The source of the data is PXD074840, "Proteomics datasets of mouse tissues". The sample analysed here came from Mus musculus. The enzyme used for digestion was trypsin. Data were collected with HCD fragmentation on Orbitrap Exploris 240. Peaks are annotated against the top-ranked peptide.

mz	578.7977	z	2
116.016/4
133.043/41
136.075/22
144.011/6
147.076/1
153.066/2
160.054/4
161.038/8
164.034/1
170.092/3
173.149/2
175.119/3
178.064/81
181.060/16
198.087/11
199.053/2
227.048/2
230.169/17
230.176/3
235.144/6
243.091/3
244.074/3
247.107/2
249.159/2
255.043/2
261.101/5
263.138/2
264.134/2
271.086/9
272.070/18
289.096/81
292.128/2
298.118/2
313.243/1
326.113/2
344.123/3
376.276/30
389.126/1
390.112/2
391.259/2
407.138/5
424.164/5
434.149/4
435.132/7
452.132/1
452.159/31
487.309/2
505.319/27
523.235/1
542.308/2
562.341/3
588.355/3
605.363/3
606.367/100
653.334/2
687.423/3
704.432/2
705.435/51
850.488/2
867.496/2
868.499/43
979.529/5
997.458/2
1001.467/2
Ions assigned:
- 606.367: y3
- 289.096: b2
- 705.435: y4
- 868.499: y5
- 133.043: a1
- 452.159: b3
- 376.276: y1
- 505.319: y2
- 136.075: immonium Y
- 272.070: b2-NH3
- 230.169: intact tag
- 271.086: b2-H2O
- 435.132: b3-NH3
- 235.144: internal YV-CO
- 424.164: a3
- 261.101: a2
- 979.529: y6-NH3
- 434.149: b3-H2O
- 588.355: y3-H2O
- 687.423: y4-H2O
- 264.134: internal QY-CO
- 487.309: y2-H2O
- 850.488: y5-H2O
- 292.128: internal QY
- 263.138: internal YV
Sequence: C[Carbamidomethyl]QYVTEK[TMT6plex] - 99%
Modified residues: carbamidomethylation on C1 and a TMT 6/10/11-plex tag on K7
Elemental formula: C47[13C]4H82N11[15N]O16S
Share of listed intensity explained: 72%
Backbone bonds with an ion: 5 of 6
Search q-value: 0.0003
Neutral mass: 1155.581 Da